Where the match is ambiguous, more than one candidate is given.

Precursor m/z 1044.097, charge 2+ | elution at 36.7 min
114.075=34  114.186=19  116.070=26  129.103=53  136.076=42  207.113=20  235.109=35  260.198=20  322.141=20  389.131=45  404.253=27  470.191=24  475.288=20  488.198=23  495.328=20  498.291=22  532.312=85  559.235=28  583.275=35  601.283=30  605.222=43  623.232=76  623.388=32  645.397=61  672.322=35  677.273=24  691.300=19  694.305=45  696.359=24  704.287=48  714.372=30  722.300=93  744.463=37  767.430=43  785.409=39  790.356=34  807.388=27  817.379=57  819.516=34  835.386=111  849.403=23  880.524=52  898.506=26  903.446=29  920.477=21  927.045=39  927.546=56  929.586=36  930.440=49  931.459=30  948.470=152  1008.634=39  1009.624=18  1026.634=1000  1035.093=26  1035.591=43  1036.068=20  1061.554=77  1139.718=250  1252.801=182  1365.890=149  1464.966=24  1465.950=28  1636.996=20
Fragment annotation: 260.198 = y2 +LK | 404.253 = y4 +GS | 475.288 = y5 +A | 532.312 = y6 +G | 645.397 = y7 +L | 744.463 = y8 +V | 929.586 = y10 +GK | 1026.634 = y11 +P | 1139.718 = y12 +I | 1252.801 = y13 +L | 1365.890 = y14 +L | 1464.966 = y15 +V | 1636.996 = y17 +GD | 927.045 = y19++ +SE | 235.109 = b2 +YA | 322.141 = b3 +S | 623.232 = b6 +EGD | 722.300 = b7 +V | 835.386 = b8 +L | 948.470 = b9 +L | 1061.554 = b10 +I | 129.103 = y1-H2O | 1008.634 = y11-H2O | 605.222 = b6-H2O | 704.287 = b7-H2O | 817.379 = b8-H2O | 207.113 = a2 | 694.305 = a7 | 807.388 = a8 | 920.477 = a9 | 1035.093 = prec-H2O++ | 1035.591 = prec-NH3++ | 389.131 = internal SEGD | 495.328 = internal PGKVL | 136.076 = imm Y | 927.546 = y19++ iso1
Putative IDs:
1. YASEGDVLLIPGKVLGAGSLK (50%)
2. YASEGDVILIPGKVLGAGSLK (50%)
Measured neutral mass: 2086.179 Da

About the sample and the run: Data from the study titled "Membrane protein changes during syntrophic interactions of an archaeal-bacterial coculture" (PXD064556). The study covers Nitratidesulfovibrio vulgaris str. Hildenborough and Methanococcus maripaludis S2. Sample details: treatment: monoculture; material: whole cells; medium: CCMA medium, anaerobic, 37 °C; time: stationary phase. Enzyme: trypsin. Fragmentation by HCD; spectra measured on Orbitrap Exploris 480.